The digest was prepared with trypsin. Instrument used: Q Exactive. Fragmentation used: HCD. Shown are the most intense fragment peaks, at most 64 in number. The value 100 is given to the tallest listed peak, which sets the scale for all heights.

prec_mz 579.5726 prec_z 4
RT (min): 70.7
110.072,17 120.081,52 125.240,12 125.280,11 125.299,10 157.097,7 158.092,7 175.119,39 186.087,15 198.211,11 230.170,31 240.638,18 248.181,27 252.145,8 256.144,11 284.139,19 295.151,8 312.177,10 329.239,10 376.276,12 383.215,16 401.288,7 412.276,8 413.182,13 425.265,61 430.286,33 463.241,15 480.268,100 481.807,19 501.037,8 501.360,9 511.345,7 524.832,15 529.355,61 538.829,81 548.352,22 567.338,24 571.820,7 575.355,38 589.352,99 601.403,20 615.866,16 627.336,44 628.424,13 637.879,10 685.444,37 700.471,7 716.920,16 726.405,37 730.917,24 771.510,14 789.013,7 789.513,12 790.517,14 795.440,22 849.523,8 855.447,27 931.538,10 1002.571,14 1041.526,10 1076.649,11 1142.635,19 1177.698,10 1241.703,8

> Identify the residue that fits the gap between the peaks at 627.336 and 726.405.
The separation is 99.069, consistent with valine (V) at residue mass 99.068.

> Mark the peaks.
{"y1": 175.119, "y2": 312.177, "y3": 383.215, "y4": 480.268, "y4++": 240.638, "y5": 627.336, "y6": 726.405, "y7": 855.447, "y8": 1041.526, "b3": 849.523, "b3++": 425.265, "b4++": 481.807, "b5": 1076.649, "b5++": 538.829, "b6": 1177.698, "b6++": 589.352, "b7++": 637.879, "b8++": 730.917, "b9++": 795.440, "y1-NH3": 158.092, "y2-NH3": 295.151, "y4-NH3": 463.241, "int. PW-CO": 256.144, "int. PW": 284.139, "int. PWE": 413.182, "imm(H)": 110.072, "imm(F)": 120.081, "cleaved tag": 230.170}

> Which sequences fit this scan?
[TMT6plex]-K[TMT6plex]FDLNTPWEVFPAHR
Match confidence: 99%
Alternative assignments: none in contention

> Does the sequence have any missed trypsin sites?
The count is 1, after K1.

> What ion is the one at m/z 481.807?
Ion b4++ is the peak at m/z 481.807: the first 4 residues (KFDL), charge 2+.

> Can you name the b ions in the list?
b3, b4, b5, b6, b7, b8 and b9.

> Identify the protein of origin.
NADH dehydrogenase [ubiquinone] iron-sulfur protein 3, mitochondrial (ndufs3, A0A8C4YZ91), residues 229 to 243.